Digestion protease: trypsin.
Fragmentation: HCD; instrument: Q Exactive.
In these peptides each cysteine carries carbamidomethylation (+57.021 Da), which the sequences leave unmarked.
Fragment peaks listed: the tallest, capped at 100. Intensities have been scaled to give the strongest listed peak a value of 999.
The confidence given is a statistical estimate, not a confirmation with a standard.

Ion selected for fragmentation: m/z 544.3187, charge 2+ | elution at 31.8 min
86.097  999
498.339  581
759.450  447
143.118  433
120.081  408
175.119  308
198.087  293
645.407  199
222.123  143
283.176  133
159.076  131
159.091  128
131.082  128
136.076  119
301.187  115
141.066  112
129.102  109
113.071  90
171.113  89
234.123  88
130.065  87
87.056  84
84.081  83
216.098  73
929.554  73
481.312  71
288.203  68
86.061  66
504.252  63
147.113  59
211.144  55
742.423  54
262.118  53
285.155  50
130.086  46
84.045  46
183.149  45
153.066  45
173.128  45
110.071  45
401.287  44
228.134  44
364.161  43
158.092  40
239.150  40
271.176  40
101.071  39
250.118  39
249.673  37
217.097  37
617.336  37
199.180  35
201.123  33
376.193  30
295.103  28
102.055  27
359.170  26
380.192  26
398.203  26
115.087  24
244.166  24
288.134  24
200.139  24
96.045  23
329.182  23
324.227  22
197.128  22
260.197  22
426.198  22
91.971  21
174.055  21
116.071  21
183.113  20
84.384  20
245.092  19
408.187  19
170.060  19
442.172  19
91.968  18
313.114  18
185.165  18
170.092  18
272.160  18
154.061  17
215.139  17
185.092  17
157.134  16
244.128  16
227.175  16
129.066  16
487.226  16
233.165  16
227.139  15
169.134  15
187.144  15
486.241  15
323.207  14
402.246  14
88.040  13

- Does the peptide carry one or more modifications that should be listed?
  Negative.

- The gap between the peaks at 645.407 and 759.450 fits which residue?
  Measured gap 114.043 versus residue mass 114.043: a match to asparagine (N).

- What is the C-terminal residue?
  The residue is arginine (R).

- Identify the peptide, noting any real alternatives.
  GTGINFPILR
Probability: 0.99

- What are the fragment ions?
  86.10 = imm(L/I), 498.34 = y4, 759.45 = y6, 143.12 = internal-GI-CO, 120.08 = imm(F), 175.12 = y1, 198.09 = b3-H2O, 645.41 = y5, 159.08 = b2, 131.08 = a2, 301.19 = a4, 141.07 = b2-H2O, 171.11 = internal-GI, 234.12 = internal-NF-CO, 87.06 = imm(N), 216.10 = b3, 929.55 = y8, 481.31 = y4-NH3, 288.20 = y2, 211.14 = internal-PI, 742.42 = y6-NH3, 262.12 = internal-NF, 285.16 = internal-GIN, 183.15 = internal-PI-CO, 401.29 = y3, 228.13 = internal-IN, 158.09 = y1-NH3, 271.18 = y2-NH3, 199.18 = internal-IL-CO, 359.17 = internal-NFP, 200.14 = internal-IN-CO, 329.18 = b4, 324.23 = internal-PIL, 426.20 = b5-NH3, 272.16 = internal-TGI, 227.18 = internal-IL, 323.21 = y5++

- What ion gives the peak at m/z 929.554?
  mz=929.554; ion=y8; description=the last 8 residues (GINFPILR), charge 1+

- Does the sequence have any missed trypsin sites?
  There are none.

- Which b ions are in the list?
  b2, b3 and b4.

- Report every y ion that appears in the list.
  y1, y2, y3, y4, y5, y6 and y8.